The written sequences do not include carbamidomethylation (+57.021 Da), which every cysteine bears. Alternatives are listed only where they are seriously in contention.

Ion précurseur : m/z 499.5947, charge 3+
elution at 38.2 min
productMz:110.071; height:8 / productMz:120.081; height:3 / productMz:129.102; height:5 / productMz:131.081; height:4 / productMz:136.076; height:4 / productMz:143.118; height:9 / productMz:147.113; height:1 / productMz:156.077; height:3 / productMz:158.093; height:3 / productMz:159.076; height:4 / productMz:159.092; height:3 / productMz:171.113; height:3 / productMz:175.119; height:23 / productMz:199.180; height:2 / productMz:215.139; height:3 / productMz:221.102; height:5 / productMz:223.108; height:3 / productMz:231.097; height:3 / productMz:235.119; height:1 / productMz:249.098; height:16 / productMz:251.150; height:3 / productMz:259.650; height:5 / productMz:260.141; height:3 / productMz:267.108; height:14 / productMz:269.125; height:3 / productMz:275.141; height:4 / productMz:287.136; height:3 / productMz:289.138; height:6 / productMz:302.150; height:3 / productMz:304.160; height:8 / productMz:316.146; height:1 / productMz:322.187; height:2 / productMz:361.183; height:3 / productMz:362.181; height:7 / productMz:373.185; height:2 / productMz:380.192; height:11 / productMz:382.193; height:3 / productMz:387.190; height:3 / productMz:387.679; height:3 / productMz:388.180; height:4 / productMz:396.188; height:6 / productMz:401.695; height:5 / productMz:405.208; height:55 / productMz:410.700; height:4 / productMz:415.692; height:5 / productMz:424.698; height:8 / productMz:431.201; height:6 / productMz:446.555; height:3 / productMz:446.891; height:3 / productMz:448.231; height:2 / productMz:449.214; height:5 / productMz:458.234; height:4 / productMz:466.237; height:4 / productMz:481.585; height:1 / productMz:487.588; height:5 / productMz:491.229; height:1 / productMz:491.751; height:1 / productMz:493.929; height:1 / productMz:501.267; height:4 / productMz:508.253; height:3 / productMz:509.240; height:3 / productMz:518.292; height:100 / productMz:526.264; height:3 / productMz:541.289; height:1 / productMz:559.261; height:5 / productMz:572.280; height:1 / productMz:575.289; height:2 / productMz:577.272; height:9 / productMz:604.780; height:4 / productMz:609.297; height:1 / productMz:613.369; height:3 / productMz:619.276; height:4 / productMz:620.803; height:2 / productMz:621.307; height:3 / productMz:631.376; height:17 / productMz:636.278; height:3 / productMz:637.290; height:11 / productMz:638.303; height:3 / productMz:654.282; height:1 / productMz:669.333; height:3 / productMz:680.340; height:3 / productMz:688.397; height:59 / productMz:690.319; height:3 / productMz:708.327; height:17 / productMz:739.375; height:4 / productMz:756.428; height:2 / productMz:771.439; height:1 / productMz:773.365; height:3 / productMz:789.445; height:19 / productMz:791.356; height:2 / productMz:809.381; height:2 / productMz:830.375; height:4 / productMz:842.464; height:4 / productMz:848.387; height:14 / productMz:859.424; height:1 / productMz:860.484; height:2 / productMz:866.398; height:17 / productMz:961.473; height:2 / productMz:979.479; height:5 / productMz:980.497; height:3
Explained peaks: 175.12 -> y1, 304.16 -> y2, 405.21 -> y3, 518.29 -> y4, 259.65 -> y4²⁺, 631.38 -> y5, 688.40 -> y6, 789.45 -> y7, 860.48 -> y8, 637.29 -> b5, 708.33 -> b6, 809.38 -> b7, 866.40 -> b8, 979.48 -> b9, 158.09 -> y1-NH3, 287.14 -> y2-NH3, 388.18 -> y3-NH3, 501.27 -> y4-NH3, 613.37 -> y5-H2O, 771.44 -> y7-H2O, 842.46 -> y8-H2O, 619.28 -> b5-H2O, 690.32 -> b6-H2O, 396.19 -> b7-H2O²⁺, 848.39 -> b8-H2O, 424.70 -> b8-H2O²⁺, 961.47 -> b9-H2O, 609.30 -> a5, 131.08 -> internal TG-CO, 143.12 -> internal GI-CO, 159.08 -> internal TG, 171.11 -> internal GI, 215.14 -> internal LT, 231.10 -> internal TE, 251.15 -> internal HL, 466.24 -> internal HLSQ, 110.07 -> imm(H)
Match: [Acetyl]-EHLSQATGILTER [confident, 99%]
Calculated monoisotopic mass: 1495.7631 Da
Error: -0.5 ppm
Matched intensity: 66%
Bond coverage: 8 of 12
Protein match: Lysozyme g-like protein 2 (LYG2, Q86SG7)
Location: 143-155
Taxon: Homo sapiens
Neutral mass: 1495.762 Da
Residues whose order the peaks leave open: E1-Q5

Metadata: This one is from Homo sapiens. Digestion of the proteins employed trypsin. The spectra were recorded with HCD fragmentation.